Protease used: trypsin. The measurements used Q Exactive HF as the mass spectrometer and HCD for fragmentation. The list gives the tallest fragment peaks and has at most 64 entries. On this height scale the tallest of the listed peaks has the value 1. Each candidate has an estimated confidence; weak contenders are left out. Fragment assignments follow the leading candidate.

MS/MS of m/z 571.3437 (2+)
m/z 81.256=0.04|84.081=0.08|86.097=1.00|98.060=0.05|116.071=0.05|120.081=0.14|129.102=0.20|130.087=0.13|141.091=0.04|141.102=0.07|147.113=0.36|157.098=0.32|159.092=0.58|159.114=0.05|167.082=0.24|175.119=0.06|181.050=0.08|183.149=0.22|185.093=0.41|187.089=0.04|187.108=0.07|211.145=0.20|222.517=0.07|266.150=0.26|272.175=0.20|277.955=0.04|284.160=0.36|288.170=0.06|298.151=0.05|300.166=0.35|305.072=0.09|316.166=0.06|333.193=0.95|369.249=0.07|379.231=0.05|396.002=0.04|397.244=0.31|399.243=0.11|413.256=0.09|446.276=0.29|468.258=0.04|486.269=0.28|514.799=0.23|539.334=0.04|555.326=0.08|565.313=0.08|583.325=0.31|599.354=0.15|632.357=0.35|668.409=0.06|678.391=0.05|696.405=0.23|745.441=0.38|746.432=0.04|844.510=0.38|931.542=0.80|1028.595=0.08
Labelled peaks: 84.081 imm(K-NH3), 86.097 imm(L/I), 129.102 y1-H2O, 130.087 y1-NH3, 147.113 y1, 157.098 PS-CO internal, 159.092 imm(W), 159.114 SV-CO internal, 167.082 PS-H2O internal, 183.149 a2, 185.093 PS internal, 187.108 SV internal, 211.145 b2, 266.150 PSV-H2O internal, 284.160 PSV internal, 316.166 y2-NH3, 333.193 y2, 369.249 a4, 379.231 b4-H2O, 397.244 b4, 399.243 VLW internal, 413.256 LWI internal, 446.276 y3, 486.269 SVLW internal, 514.799 y8++, 583.325 PSVLW internal, 632.357 y4, 696.405 b6, 745.441 y5, 844.510 y6, 931.542 y7, 1028.595 y8
Candidate: IPSVLWIWK
Reliability: 0.99
PTMs: none; Calculated mass: 1140.6696 Da; Precursor mass error: +2.9 ppm; Intensity explained: 83%; Cleavages seen: 8 of 8; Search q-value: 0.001; Observed mass: 1140.673 Da; Residues whose order the peaks leave open: none